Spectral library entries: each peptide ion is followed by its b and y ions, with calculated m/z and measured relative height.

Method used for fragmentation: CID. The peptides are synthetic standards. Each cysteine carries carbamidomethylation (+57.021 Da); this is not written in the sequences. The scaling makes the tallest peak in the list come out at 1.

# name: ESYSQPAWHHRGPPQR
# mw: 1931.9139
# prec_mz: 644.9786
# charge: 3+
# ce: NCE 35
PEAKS
1. mz: 217.0819 | rel: 0.01 | id: b(2)
2. mz: 249.1452 | rel: 0.01 | id: y(4)(2+)
3. mz: 303.1775 | rel: 0.01 | id: y(2)
4. mz: 355.7065 | rel: 0.01 | id: y(6)(2+)
5. mz: 380.1452 | rel: 0.01 | id: b(3)
6. mz: 400.2303 | rel: 0.01 | id: y(3)
7. mz: 424.2359 | rel: 0.08 | id: y(7)(2+)
8. mz: 467.1772 | rel: 0.01 | id: b(4)
9. mz: 492.7654 | rel: 0.12 | id: y(8)(2+)
10. mz: 497.2831 | rel: 0.01 | id: y(4)
11. mz: 554.3045 | rel: 0.02 | id: y(5)
12. mz: 585.8050 | rel: 0.07 | id: y(9)(2+)
13. mz: 595.2358 | rel: 0.03 | id: b(5)
14. mz: 612.2651 | rel: 0.03 | id: b(10)(2+)
15. mz: 621.3236 | rel: 0.04 | id: y(10)(2+)
16. mz: 669.8500 | rel: 1.00 | id: y(11)(2+)
17. mz: 690.3156 | rel: 0.01 | id: b(11)(2+)
18. mz: 692.2886 | rel: 0.01 | id: b(6)
19. mz: 710.4056 | rel: 0.01 | id: y(6)
20. mz: 718.8264 | rel: 0.01 | id: b(12)(2+)
21. mz: 733.8793 | rel: 0.09 | id: y(12)(2+)
22. mz: 763.3257 | rel: 0.01 | id: b(7)
23. mz: 767.3527 | rel: 0.01 | id: b(13)(2+)
24. mz: 777.3953 | rel: 0.17 | id: y(13)(2+)
25. mz: 847.4645 | rel: 0.01 | id: y(7)
26. mz: 858.9269 | rel: 0.10 | id: y(14)(2+)
27. mz: 879.9084 | rel: 0.01 | id: b(15)(2+)
28. mz: 902.4429 | rel: 0.01 | id: y(15)(2+)
29. mz: 949.4050 | rel: 0.01 | id: b(8)
30. mz: 984.5234 | rel: 0.01 | id: y(8)
31. mz: 1086.4640 | rel: 0.01 | id: b(9)
32. mz: 1223.5228 | rel: 0.01 | id: b(10)
33. mz: 1241.6399 | rel: 0.01 | id: y(10)

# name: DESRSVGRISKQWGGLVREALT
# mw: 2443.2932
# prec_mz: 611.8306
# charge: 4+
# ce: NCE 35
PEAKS
1. mz: 233.1496 | rel: 0.04 | id: y(2)
2. mz: 245.0768 | rel: 0.02 | id: b(2)
3. mz: 288.1246 | rel: 0.01 | id: b(5)(2+)
4. mz: 295.1689 | rel: 0.01 | id: y(5)(2+)
5. mz: 296.4825 | rel: 0.01 | id: b(8)(3+)
6. mz: 304.1867 | rel: 0.01 | id: y(3)
7. mz: 332.1089 | rel: 0.01 | id: b(3)
8. mz: 334.1772 | rel: 0.01 | id: b(9)(3+)
9. mz: 337.6588 | rel: 0.01 | id: b(6)(2+)
10. mz: 363.1879 | rel: 0.01 | id: b(10)(3+)
11. mz: 366.1696 | rel: 0.03 | id: b(7)(2+)
12. mz: 401.2451 | rel: 0.01 | id: y(7)(2+)
13. mz: 405.8862 | rel: 0.01 | id: b(11)(3+)
14. mz: 429.7558 | rel: 0.03 | id: y(8)(2+)
15. mz: 433.2293 | rel: 0.02 | id: y(4)
16. mz: 444.2201 | rel: 0.12 | id: b(8)(2+)
17. mz: 448.5724 | rel: 0.06 | id: b(12)(3+)
18. mz: 453.2578 | rel: 0.01 | id: y(12)(3+)
19. mz: 458.2665 | rel: 0.02 | id: y(9)(2+)
20. mz: 482.2684 | rel: 0.04 | id: y(13)(3+)
21. mz: 488.2100 | rel: 0.03 | id: b(4)
22. mz: 500.7621 | rel: 0.03 | id: b(9)(2+)
23. mz: 510.5988 | rel: 0.19 | id: b(13)(3+)
24. mz: 529.6060 | rel: 0.15 | id: b(14)(3+)
25. mz: 544.2782 | rel: 0.12 | id: b(10)(2+)
26. mz: 548.6132 | rel: 0.09 | id: b(15)(3+)
27. mz: 551.3062 | rel: 1.00 | id: y(10)(2+)
28. mz: 571.9968 | rel: 0.13 | id: y(15)(3+)
29. mz: 575.2420 | rel: 0.72 | id: b(5)
30. mz: 586.3078 | rel: 0.09 | id: b(16)(3+)
31. mz: 589.3304 | rel: 0.14 | id: y(5)
32. mz: 608.3256 | rel: 0.01 | id: b(11)(2+)
33. mz: 615.3355 | rel: 0.02 | id: y(11)(2+)
34. mz: 619.3306 | rel: 0.03 | id: b(17)(3+)
35. mz: 624.0268 | rel: 0.03 | id: y(17)(3+)
36. mz: 653.0374 | rel: 0.02 | id: y(18)(3+)
37. mz: 671.3643 | rel: 0.10 | id: b(18)(3+)
38. mz: 672.3549 | rel: 0.35 | id: b(12)(2+)
39. mz: 674.3104 | rel: 0.03 | id: b(6)
40. mz: 688.3988 | rel: 0.32 | id: y(6)
41. mz: 705.0712 | rel: 0.06 | id: y(19)(3+)
42. mz: 714.3785 | rel: 0.16 | id: b(19)(3+)
43. mz: 731.3318 | rel: 0.04 | id: b(7)
44. mz: 765.3946 | rel: 0.05 | id: b(13)(2+)
45. mz: 779.4410 | rel: 0.06 | id: y(14)(2+)
46. mz: 793.9053 | rel: 0.04 | id: b(14)(2+)
47. mz: 801.4828 | rel: 0.11 | id: y(7)
48. mz: 822.4161 | rel: 0.09 | id: b(15)(2+)
49. mz: 857.4916 | rel: 0.07 | id: y(15)(2+)
50. mz: 858.5043 | rel: 0.38 | id: y(8)
51. mz: 878.9581 | rel: 0.02 | id: b(16)(2+)
52. mz: 887.4330 | rel: 0.01 | id: b(8)
53. mz: 915.5258 | rel: 0.35 | id: y(9)
54. mz: 928.4923 | rel: 0.01 | id: b(17)(2+)
55. mz: 935.5365 | rel: 0.01 | id: y(17)(2+)
56. mz: 1000.5170 | rel: 0.01 | id: b(9)
57. mz: 1006.5428 | rel: 0.01 | id: b(18)(2+)
58. mz: 1087.5491 | rel: 0.01 | id: b(10)
59. mz: 1101.6051 | rel: 0.06 | id: y(10)
60. mz: 1106.5828 | rel: 0.01 | id: b(20)(2+)
61. mz: 1163.1248 | rel: 0.01 | id: b(21)(2+)
62. mz: 1215.6440 | rel: 0.01 | id: b(11)
63. mz: 1229.6637 | rel: 0.01 | id: y(11)
64. mz: 1586.8033 | rel: 0.01 | id: b(14)

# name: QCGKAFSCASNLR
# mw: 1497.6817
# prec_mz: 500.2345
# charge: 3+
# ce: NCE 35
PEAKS
1. mz: 175.1190 | rel: 0.13 | id: y(1)
2. mz: 245.1426 | rel: 0.03 | id: y(4)(2+)
3. mz: 273.1287 | rel: 0.03 | id: b(5)(2+)
4. mz: 280.6612 | rel: 0.05 | id: y(5)(2+)
5. mz: 288.2030 | rel: 0.08 | id: y(2)
6. mz: 289.0965 | rel: 0.06 | id: b(2)
7. mz: 346.1180 | rel: 0.05 | id: b(3)
8. mz: 346.6629 | rel: 0.05 | id: b(6)(2+)
9. mz: 360.6765 | rel: 0.31 | id: y(6)(2+)
10. mz: 390.1789 | rel: 0.11 | id: b(7)(2+)
11. mz: 402.2459 | rel: 0.21 | id: y(3)
12. mz: 404.1925 | rel: 0.25 | id: y(7)(2+)
13. mz: 470.1942 | rel: 0.17 | id: b(8)(2+)
14. mz: 474.2129 | rel: 0.06 | id: b(4)
15. mz: 489.2780 | rel: 1.00 | id: y(4)
16. mz: 505.7128 | rel: 0.01 | id: b(9)(2+)
17. mz: 513.2453 | rel: 0.08 | id: y(9)(2+)
18. mz: 545.2501 | rel: 0.02 | id: b(5)
19. mz: 549.2288 | rel: 0.03 | id: b(10)(2+)
20. mz: 560.3151 | rel: 0.60 | id: y(5)
21. mz: 577.2928 | rel: 0.10 | id: y(10)(2+)
22. mz: 605.8035 | rel: 0.75 | id: y(11)(2+)
23. mz: 606.2502 | rel: 0.75 | id: b(11)(2+)
24. mz: 662.7923 | rel: 0.04 | id: b(12)(2+)
25. mz: 685.8188 | rel: 0.16 | id: y(12)(2+)
26. mz: 692.3185 | rel: 0.05 | id: b(6)
27. mz: 720.3458 | rel: 0.19 | id: y(6)
28. mz: 779.3505 | rel: 0.04 | id: b(7)
29. mz: 807.3777 | rel: 0.10 | id: y(7)
30. mz: 939.3812 | rel: 0.01 | id: b(8)
31. mz: 954.4462 | rel: 0.01 | id: y(8)
32. mz: 1025.4833 | rel: 0.01 | id: y(9)
33. mz: 1153.5782 | rel: 0.01 | id: y(10)

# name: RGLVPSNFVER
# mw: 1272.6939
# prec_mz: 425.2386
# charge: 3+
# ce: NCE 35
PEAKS
1. mz: 175.1190 | rel: 0.06 | id: y(1)
2. mz: 202.1186 | rel: 0.03 | id: y(3)(2+)
3. mz: 213.6448 | rel: 0.02 | id: b(4)(2+)
4. mz: 214.1299 | rel: 0.01 | id: b(2)
5. mz: 262.1712 | rel: 0.09 | id: b(5)(2+)
6. mz: 275.6528 | rel: 0.19 | id: y(4)(2+)
7. mz: 304.1616 | rel: 0.39 | id: y(2)
8. mz: 305.6872 | rel: 0.14 | id: b(6)(2+)
9. mz: 327.2139 | rel: 0.18 | id: b(3)
10. mz: 332.6743 | rel: 0.20 | id: y(5)(2+)
11. mz: 362.7086 | rel: 0.10 | id: b(7)(2+)
12. mz: 376.1903 | rel: 0.01 | id: y(6)(2+)
13. mz: 403.2299 | rel: 1.00 | id: y(3)
14. mz: 426.2823 | rel: 0.49 | id: b(4)
15. mz: 436.2429 | rel: 0.43 | id: b(8)(2+)
16. mz: 485.7771 | rel: 0.14 | id: b(9)(2+)
17. mz: 523.3351 | rel: 0.04 | id: b(5)
18. mz: 530.7929 | rel: 0.01 | id: y(9)(2+)
19. mz: 550.2984 | rel: 0.50 | id: y(4)
20. mz: 559.3036 | rel: 0.01 | id: y(10)(2+)
21. mz: 610.3671 | rel: 0.14 | id: b(6)
22. mz: 664.3413 | rel: 0.22 | id: y(5)
23. mz: 724.4100 | rel: 0.24 | id: b(7)
24. mz: 751.3734 | rel: 0.11 | id: y(6)
25. mz: 848.4261 | rel: 0.02 | id: y(7)
26. mz: 871.4785 | rel: 0.03 | id: b(8)

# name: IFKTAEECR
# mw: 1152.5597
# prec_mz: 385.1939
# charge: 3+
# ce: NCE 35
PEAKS
1. mz: 168.0784 | rel: 0.01 | id: y(2)(2+)
2. mz: 175.1190 | rel: 0.01 | id: y(1)
3. mz: 195.1310 | rel: 0.01 | id: b(3)(2+)
4. mz: 232.5997 | rel: 0.01 | id: y(3)(2+)
5. mz: 261.1598 | rel: 0.05 | id: b(2)
6. mz: 281.1734 | rel: 0.01 | id: b(5)(2+)
7. mz: 297.1210 | rel: 0.01 | id: y(4)(2+)
8. mz: 332.6396 | rel: 0.01 | id: y(5)(2+)
9. mz: 335.1496 | rel: 0.04 | id: y(2)
10. mz: 345.6947 | rel: 0.03 | id: b(6)(2+)
11. mz: 389.2547 | rel: 0.01 | id: b(3)
12. mz: 410.2160 | rel: 0.01 | id: b(7)(2+)
13. mz: 447.2109 | rel: 0.42 | id: y(7)(2+)
14. mz: 464.1922 | rel: 0.05 | id: y(3)
15. mz: 490.2313 | rel: 0.01 | id: b(8)(2+)
16. mz: 490.3024 | rel: 0.01 | id: b(4)
17. mz: 520.7451 | rel: 1.00 | id: y(8)(2+)
18. mz: 561.3395 | rel: 0.01 | id: b(5)
19. mz: 593.2348 | rel: 0.01 | id: y(4)
20. mz: 664.2719 | rel: 0.01 | id: y(5)
21. mz: 690.3821 | rel: 0.01 | id: b(6)
22. mz: 765.3196 | rel: 0.03 | id: y(6)
23. mz: 819.4247 | rel: 0.01 | id: b(7)

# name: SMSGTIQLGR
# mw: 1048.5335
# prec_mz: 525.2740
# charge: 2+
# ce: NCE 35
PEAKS
1. mz: 175.1190 | rel: 0.04 | id: y(1)
2. mz: 219.0798 | rel: 0.27 | id: b(2)
3. mz: 232.1404 | rel: 0.14 | id: y(2)
4. mz: 306.1118 | rel: 0.08 | id: b(3)
5. mz: 344.2110 | rel: 0.02 | id: y(6)(2+)
6. mz: 345.2245 | rel: 0.23 | id: y(3)
7. mz: 363.1333 | rel: 0.02 | id: b(4)
8. mz: 416.2378 | rel: 0.32 | id: y(8)(2+)
9. mz: 464.1810 | rel: 0.09 | id: b(5)
10. mz: 473.2831 | rel: 0.45 | id: y(4)
11. mz: 481.7580 | rel: 0.06 | id: y(9)(2+)
12. mz: 577.2650 | rel: 0.12 | id: b(6)
13. mz: 586.3671 | rel: 0.29 | id: y(5)
14. mz: 687.4148 | rel: 0.17 | id: y(6)
15. mz: 705.3236 | rel: 0.09 | id: b(7)
16. mz: 744.4363 | rel: 0.21 | id: y(7)
17. mz: 818.4077 | rel: 0.09 | id: b(8)
18. mz: 831.4683 | rel: 1.00 | id: y(8)
19. mz: 875.4291 | rel: 0.05 | id: b(9)
20. mz: 962.5088 | rel: 0.01 | id: y(9)

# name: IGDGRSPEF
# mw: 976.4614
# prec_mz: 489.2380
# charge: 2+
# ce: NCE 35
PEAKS
1. mz: 166.0863 | rel: 0.20 | id: y(1)
2. mz: 171.1128 | rel: 0.13 | id: b(2)
3. mz: 286.1397 | rel: 0.10 | id: b(3)
4. mz: 295.1288 | rel: 0.01 | id: y(2)
5. mz: 318.1610 | rel: 0.01 | id: y(5)(2+)
6. mz: 342.1772 | rel: 0.04 | id: b(7)(2+)
7. mz: 343.1612 | rel: 0.01 | id: b(4)
8. mz: 346.6718 | rel: 0.05 | id: y(6)(2+)
9. mz: 392.1816 | rel: 0.38 | id: y(3)
10. mz: 404.1852 | rel: 0.13 | id: y(7)(2+)
11. mz: 406.6985 | rel: 1.00 | id: b(8)(2+)
12. mz: 432.6960 | rel: 0.13 | id: y(8)(2+)
13. mz: 479.2137 | rel: 0.07 | id: y(4)
14. mz: 499.2623 | rel: 0.09 | id: b(5)
15. mz: 586.2944 | rel: 0.14 | id: b(6)
16. mz: 635.3148 | rel: 0.03 | id: y(5)
17. mz: 683.3471 | rel: 0.04 | id: b(7)
18. mz: 692.3362 | rel: 0.19 | id: y(6)
19. mz: 807.3632 | rel: 0.46 | id: y(7)
20. mz: 812.3897 | rel: 0.50 | id: b(8)
21. mz: 864.3846 | rel: 0.41 | id: y(8)

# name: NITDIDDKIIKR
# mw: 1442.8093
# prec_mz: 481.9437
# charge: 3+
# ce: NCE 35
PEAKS
1. mz: 152.1106 | rel: 0.01 | id: y(2)(2+)
2. mz: 175.1190 | rel: 0.01 | id: y(1)
3. mz: 208.6526 | rel: 0.01 | id: y(3)(2+)
4. mz: 228.1343 | rel: 0.05 | id: b(2)
5. mz: 265.1947 | rel: 0.01 | id: y(4)(2+)
6. mz: 303.2139 | rel: 0.01 | id: y(2)
7. mz: 329.1819 | rel: 0.02 | id: b(3)
8. mz: 329.2421 | rel: 0.02 | id: y(5)(2+)
9. mz: 386.7556 | rel: 0.03 | id: y(6)(2+)
10. mz: 416.2980 | rel: 0.01 | id: y(3)
11. mz: 444.2089 | rel: 0.03 | id: b(4)
12. mz: 444.2691 | rel: 0.03 | id: y(7)(2+)
13. mz: 458.2245 | rel: 0.01 | id: b(8)(2+)
14. mz: 500.8111 | rel: 0.04 | id: y(8)(2+)
15. mz: 529.3820 | rel: 0.01 | id: y(4)
16. mz: 557.2930 | rel: 0.01 | id: b(5)
17. mz: 558.3246 | rel: 0.06 | id: y(9)(2+)
18. mz: 608.8484 | rel: 1.00 | id: y(10)(2+)
19. mz: 657.4770 | rel: 0.01 | id: y(5)
20. mz: 665.3904 | rel: 0.01 | id: y(11)(2+)
21. mz: 672.3199 | rel: 0.01 | id: b(6)
22. mz: 772.5040 | rel: 0.01 | id: y(6)
23. mz: 787.3469 | rel: 0.01 | id: b(7)
24. mz: 887.5309 | rel: 0.01 | id: y(7)
25. mz: 915.4418 | rel: 0.01 | id: b(8)
26. mz: 1000.6149 | rel: 0.01 | id: y(8)
27. mz: 1028.5259 | rel: 0.01 | id: b(9)
28. mz: 1141.6100 | rel: 0.01 | id: b(10)

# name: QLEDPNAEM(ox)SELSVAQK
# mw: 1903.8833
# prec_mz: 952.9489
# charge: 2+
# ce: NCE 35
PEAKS
1. mz: 275.1714 | rel: 0.01 | id: y(2)
2. mz: 346.2085 | rel: 0.38 | id: y(3)
3. mz: 371.1925 | rel: 0.07 | id: b(3)
4. mz: 431.2375 | rel: 0.01 | id: y(8)(2+)
5. mz: 445.2769 | rel: 0.14 | id: y(4)
6. mz: 486.2195 | rel: 0.17 | id: b(4)
7. mz: 532.3090 | rel: 0.49 | id: y(5)
8. mz: 583.2722 | rel: 0.02 | id: b(5)
9. mz: 645.3930 | rel: 0.30 | id: y(6)
10. mz: 661.8165 | rel: 0.02 | id: y(12)(2+)
11. mz: 697.3151 | rel: 0.04 | id: b(6)
12. mz: 710.3428 | rel: 1.00 | id: y(13)(2+)
13. mz: 767.8563 | rel: 0.53 | id: y(14)(2+)
14. mz: 768.3522 | rel: 0.53 | id: b(7)
15. mz: 774.4356 | rel: 0.11 | id: y(7)
16. mz: 832.3776 | rel: 0.35 | id: y(15)(2+)
17. mz: 861.4677 | rel: 0.31 | id: y(8)
18. mz: 897.3948 | rel: 0.17 | id: b(8)
19. mz: 1008.5031 | rel: 0.40 | id: y(9)
20. mz: 1044.4303 | rel: 0.06 | id: b(9)
21. mz: 1131.4623 | rel: 0.02 | id: b(10)
22. mz: 1137.5457 | rel: 0.47 | id: y(10)
23. mz: 1208.5828 | rel: 0.26 | id: y(11)
24. mz: 1260.5049 | rel: 0.08 | id: b(11)
25. mz: 1322.6256 | rel: 0.07 | id: y(12)
26. mz: 1373.5890 | rel: 0.17 | id: b(12)
27. mz: 1419.6785 | rel: 0.97 | id: y(13)
28. mz: 1460.6210 | rel: 0.05 | id: b(13)
29. mz: 1534.7053 | rel: 0.28 | id: y(14)
30. mz: 1559.6893 | rel: 0.19 | id: b(14)
31. mz: 1630.7264 | rel: 0.05 | id: b(15)
32. mz: 1663.7479 | rel: 0.09 | id: y(15)
33. mz: 1758.7850 | rel: 0.04 | id: b(16)
34. mz: 1776.8320 | rel: 0.01 | id: y(16)

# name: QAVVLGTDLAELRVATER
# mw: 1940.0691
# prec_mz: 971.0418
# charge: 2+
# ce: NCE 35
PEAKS
1. mz: 299.1714 | rel: 0.06 | id: b(3)
2. mz: 304.1616 | rel: 0.02 | id: y(2)
3. mz: 398.2398 | rel: 0.10 | id: b(4)
4. mz: 405.2092 | rel: 0.02 | id: y(3)
5. mz: 476.2463 | rel: 0.05 | id: y(4)
6. mz: 511.3239 | rel: 0.04 | id: b(5)
7. mz: 568.3453 | rel: 0.06 | id: b(6)
8. mz: 575.3148 | rel: 0.17 | id: y(5)
9. mz: 579.3355 | rel: 1.00 | id: y(10)(2+)
10. mz: 636.8489 | rel: 0.06 | id: y(11)(2+)
11. mz: 669.3930 | rel: 0.07 | id: b(7)
12. mz: 687.3728 | rel: 0.09 | id: y(12)(2+)
13. mz: 715.8835 | rel: 0.10 | id: y(13)(2+)
14. mz: 731.4158 | rel: 0.03 | id: y(6)
15. mz: 733.4223 | rel: 0.04 | id: b(14)(2+)
16. mz: 772.4255 | rel: 0.10 | id: y(14)(2+)
17. mz: 784.4199 | rel: 0.23 | id: b(8)
18. mz: 819.4647 | rel: 0.03 | id: b(16)(2+)
19. mz: 821.9598 | rel: 0.28 | id: y(15)(2+)
20. mz: 844.4999 | rel: 0.47 | id: y(7)
21. mz: 871.4940 | rel: 0.19 | id: y(16)(2+)
22. mz: 897.5040 | rel: 0.16 | id: b(9)
23. mz: 907.0125 | rel: 0.27 | id: y(17)(2+)
24. mz: 968.5411 | rel: 0.01 | id: b(10)
25. mz: 973.5425 | rel: 0.02 | id: y(8)
26. mz: 1044.5796 | rel: 0.09 | id: y(9)
27. mz: 1097.5837 | rel: 0.17 | id: b(11)
28. mz: 1157.6637 | rel: 0.84 | id: y(10)
29. mz: 1210.6677 | rel: 0.04 | id: b(12)
30. mz: 1272.6907 | rel: 0.07 | id: y(11)
31. mz: 1366.7689 | rel: 0.10 | id: b(13)
32. mz: 1373.7383 | rel: 0.03 | id: y(12)
33. mz: 1430.7598 | rel: 0.04 | id: y(13)
34. mz: 1465.8373 | rel: 0.05 | id: b(14)
35. mz: 1536.8744 | rel: 0.02 | id: b(15)
36. mz: 1543.8439 | rel: 0.02 | id: y(14)
37. mz: 1637.9221 | rel: 0.01 | id: b(16)
38. mz: 1741.9807 | rel: 0.02 | id: y(16)
39. mz: 1766.9647 | rel: 0.19 | id: b(17)
40. mz: 1813.0178 | rel: 0.01 | id: y(17)

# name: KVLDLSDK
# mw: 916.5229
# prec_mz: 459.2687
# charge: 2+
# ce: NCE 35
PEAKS
1. mz: 147.1128 | rel: 0.06 | id: y(1)
2. mz: 228.1707 | rel: 0.05 | id: b(2)
3. mz: 262.1397 | rel: 0.06 | id: y(2)
4. mz: 285.1865 | rel: 0.01 | id: b(5)(2+)
5. mz: 341.2547 | rel: 0.05 | id: b(3)
6. mz: 349.1718 | rel: 0.09 | id: y(3)
7. mz: 395.2213 | rel: 0.01 | id: y(7)(2+)
8. mz: 462.2558 | rel: 0.02 | id: y(4)
9. mz: 569.3657 | rel: 0.04 | id: b(5)
10. mz: 577.2828 | rel: 0.18 | id: y(5)
11. mz: 656.3978 | rel: 0.03 | id: b(6)
12. mz: 690.3668 | rel: 0.98 | id: y(6)
13. mz: 771.4247 | rel: 0.22 | id: b(7)
14. mz: 789.4352 | rel: 1.00 | id: y(7)

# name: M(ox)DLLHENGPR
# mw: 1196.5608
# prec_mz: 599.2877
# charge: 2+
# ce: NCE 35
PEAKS
1. mz: 175.1190 | rel: 0.04 | id: y(1)
2. mz: 263.0696 | rel: 0.25 | id: b(2)
3. mz: 272.1717 | rel: 0.07 | id: y(2)
4. mz: 329.1932 | rel: 0.07 | id: y(3)
5. mz: 355.1725 | rel: 0.22 | id: y(6)(2+)
6. mz: 376.1537 | rel: 0.49 | id: b(3)
7. mz: 378.1733 | rel: 0.10 | id: b(6)(2+)
8. mz: 411.7145 | rel: 0.13 | id: y(7)(2+)
9. mz: 435.1947 | rel: 0.03 | id: b(7)(2+)
10. mz: 443.2361 | rel: 0.32 | id: y(4)
11. mz: 463.7055 | rel: 0.06 | id: b(8)(2+)
12. mz: 468.2565 | rel: 0.54 | id: y(8)(2+)
13. mz: 489.2378 | rel: 0.10 | id: b(4)
14. mz: 525.7700 | rel: 0.12 | id: y(9)(2+)
15. mz: 572.2787 | rel: 0.58 | id: y(5)
16. mz: 626.2966 | rel: 0.19 | id: b(5)
17. mz: 709.3376 | rel: 1.00 | id: y(6)
18. mz: 755.3392 | rel: 0.11 | id: b(6)
19. mz: 822.4217 | rel: 0.48 | id: y(7)
20. mz: 869.3822 | rel: 0.07 | id: b(7)
21. mz: 926.4036 | rel: 0.06 | id: b(8)
22. mz: 935.5057 | rel: 0.30 | id: y(8)
23. mz: 1023.4564 | rel: 0.08 | id: b(9)
24. mz: 1050.5327 | rel: 0.02 | id: y(9)

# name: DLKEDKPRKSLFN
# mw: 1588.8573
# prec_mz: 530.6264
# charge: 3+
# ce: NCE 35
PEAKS
1. mz: 179.1103 | rel: 0.01 | id: b(3)(2+)
2. mz: 229.1183 | rel: 0.03 | id: b(2)
3. mz: 280.1292 | rel: 0.02 | id: y(2)
4. mz: 301.1450 | rel: 0.01 | id: b(5)(2+)
5. mz: 357.2133 | rel: 0.02 | id: b(3)
6. mz: 365.1925 | rel: 0.01 | id: b(6)(2+)
7. mz: 382.7243 | rel: 0.01 | id: y(6)(2+)
8. mz: 393.2133 | rel: 0.01 | id: y(3)
9. mz: 413.7189 | rel: 0.01 | id: b(7)(2+)
10. mz: 431.2507 | rel: 0.02 | id: y(7)(2+)
11. mz: 491.7694 | rel: 0.02 | id: b(8)(2+)
12. mz: 495.2982 | rel: 1.00 | id: y(8)(2+)
13. mz: 552.8116 | rel: 0.15 | id: y(9)(2+)
14. mz: 555.8170 | rel: 0.02 | id: b(9)(2+)
15. mz: 601.2828 | rel: 0.35 | id: b(5)
16. mz: 608.3402 | rel: 0.06 | id: y(5)
17. mz: 617.3329 | rel: 0.32 | id: y(10)(2+)
18. mz: 655.8750 | rel: 0.11 | id: b(11)(2+)
19. mz: 681.3804 | rel: 0.38 | id: y(11)(2+)
20. mz: 729.3777 | rel: 0.33 | id: b(6)
21. mz: 729.4092 | rel: 0.33 | id: b(12)(2+)
22. mz: 737.9225 | rel: 0.04 | id: y(12)(2+)
23. mz: 764.4413 | rel: 0.01 | id: y(6)
24. mz: 826.4305 | rel: 0.01 | id: b(7)
25. mz: 861.4941 | rel: 0.02 | id: y(7)
26. mz: 982.5316 | rel: 0.01 | id: b(8)
27. mz: 989.5891 | rel: 0.01 | id: y(8)
28. mz: 1104.6160 | rel: 0.01 | id: y(9)
29. mz: 1110.6266 | rel: 0.01 | id: b(9)
30. mz: 1197.6586 | rel: 0.01 | id: b(10)
31. mz: 1233.6586 | rel: 0.01 | id: y(10)
32. mz: 1310.7427 | rel: 0.01 | id: b(11)